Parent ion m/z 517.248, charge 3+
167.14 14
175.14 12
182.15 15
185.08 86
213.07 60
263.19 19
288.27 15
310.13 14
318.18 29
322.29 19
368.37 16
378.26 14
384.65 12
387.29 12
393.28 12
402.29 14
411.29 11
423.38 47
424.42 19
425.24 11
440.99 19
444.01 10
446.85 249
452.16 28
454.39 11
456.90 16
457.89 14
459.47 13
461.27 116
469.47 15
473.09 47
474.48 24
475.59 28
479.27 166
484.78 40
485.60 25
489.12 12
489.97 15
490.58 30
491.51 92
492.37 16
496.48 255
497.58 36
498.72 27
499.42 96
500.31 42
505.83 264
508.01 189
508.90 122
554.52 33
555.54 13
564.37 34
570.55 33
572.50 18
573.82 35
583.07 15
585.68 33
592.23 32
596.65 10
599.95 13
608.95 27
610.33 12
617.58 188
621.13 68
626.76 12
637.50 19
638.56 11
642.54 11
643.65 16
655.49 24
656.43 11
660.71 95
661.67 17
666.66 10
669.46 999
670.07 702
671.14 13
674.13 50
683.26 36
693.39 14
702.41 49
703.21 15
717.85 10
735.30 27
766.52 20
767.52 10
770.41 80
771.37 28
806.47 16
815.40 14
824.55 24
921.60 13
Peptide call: DPPTYQLYSNHSK, 0.99
Explained intensity: 32% | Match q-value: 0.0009
Annotated peaks: 669.46 -> y11++, 446.85 -> y11+++, 479.27 -> y12+++, 660.71 -> y11-H2O++ or y11-NH3++, 185.08 -> a2, 213.07 -> b2, 570.55 -> y9++, 735.30 -> y6

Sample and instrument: The sample was sourced from Magallana gigas. The sample: material: gill mitochondria. The digest was prepared with trypsin. Fragmentation was done with CID. Fragment tolerance: 0.5 m/z.